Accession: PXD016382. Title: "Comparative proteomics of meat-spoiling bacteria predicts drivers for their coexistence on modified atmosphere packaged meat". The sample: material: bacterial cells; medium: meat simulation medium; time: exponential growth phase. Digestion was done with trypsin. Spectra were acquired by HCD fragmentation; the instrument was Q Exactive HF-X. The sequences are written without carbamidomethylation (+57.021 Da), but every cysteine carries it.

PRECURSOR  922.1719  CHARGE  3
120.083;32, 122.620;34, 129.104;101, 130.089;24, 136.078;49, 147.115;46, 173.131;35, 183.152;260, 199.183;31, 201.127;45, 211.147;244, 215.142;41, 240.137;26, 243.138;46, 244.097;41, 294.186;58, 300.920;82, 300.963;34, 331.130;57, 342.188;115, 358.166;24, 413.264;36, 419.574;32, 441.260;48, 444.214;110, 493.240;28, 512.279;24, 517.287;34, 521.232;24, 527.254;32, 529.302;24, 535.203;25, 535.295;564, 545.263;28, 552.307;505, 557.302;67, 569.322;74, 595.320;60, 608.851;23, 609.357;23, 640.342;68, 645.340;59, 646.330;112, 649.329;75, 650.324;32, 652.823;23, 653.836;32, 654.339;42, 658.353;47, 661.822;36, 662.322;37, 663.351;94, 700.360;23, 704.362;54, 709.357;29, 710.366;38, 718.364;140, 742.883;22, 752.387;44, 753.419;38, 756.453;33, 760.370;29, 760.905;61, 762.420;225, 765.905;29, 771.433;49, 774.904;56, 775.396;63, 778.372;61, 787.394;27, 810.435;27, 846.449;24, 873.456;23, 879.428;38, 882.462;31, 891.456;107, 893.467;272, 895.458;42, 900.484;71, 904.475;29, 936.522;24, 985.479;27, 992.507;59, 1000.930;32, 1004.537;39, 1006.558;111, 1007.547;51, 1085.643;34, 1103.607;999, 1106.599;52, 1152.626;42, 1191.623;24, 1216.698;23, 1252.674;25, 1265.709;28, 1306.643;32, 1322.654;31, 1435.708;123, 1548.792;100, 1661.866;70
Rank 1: ISDQLTLEKYDELIPLMVQPGSFK
Confidence: 99%
PTMs: none
Theoretical neutral mass: 2763.4405 Da
Protein: Uncharacterized protein (CNY62_00430, A0A1D2L5Z1)
Taxon: Brochothrix thermosphacta
Measured neutral mass: 2763.494 Da
Fragment assignments: y1 147.115 | y2 294.186 | y5 535.295 | y6 663.351 | y7 762.420 | y8 893.467 | y9 1006.558 | y10 1103.607 | y10++ 552.307 | y11 1216.698 | y11++ 608.851 | b2 201.127 | b4 444.214 | b5 557.302 | b6 658.353 | b7 771.433 | b8 900.484 | b10 1191.623 | b11 1306.643 | b11++ 653.836 | b12 1435.708 | b12++ 718.364 | b13 1548.792 | b13++ 774.904 | b14 1661.866 | b16++ 936.522 | y1-H2O 129.104 | y1-NH3 130.089 | y5-H2O 517.287 | y6-H2O 645.340 | y6-NH3 646.330 | y20-NH3++ 1152.626 | b6-H2O 640.342 | b7-H2O 753.419 | b8-H2O 882.462 | b12-H2O++ 709.357 | b13-H2O++ 765.905 | b19-H2O++ 1106.599 | a2 173.131 | a5 529.302 | IP-CO internal 183.152 | IP internal 211.147 | LT internal 215.142 | LE internal 243.138 | DQ internal 244.097 | SDQ internal 331.130 | PLM internal 342.188 | DEL internal 358.166 | PLMV internal 441.260 | YDEL internal 521.232 | PLMVQ internal 569.322 | immonium F 120.083 | immonium Y 136.078 | y11++ iso1 609.357 | b11++ iso1 654.339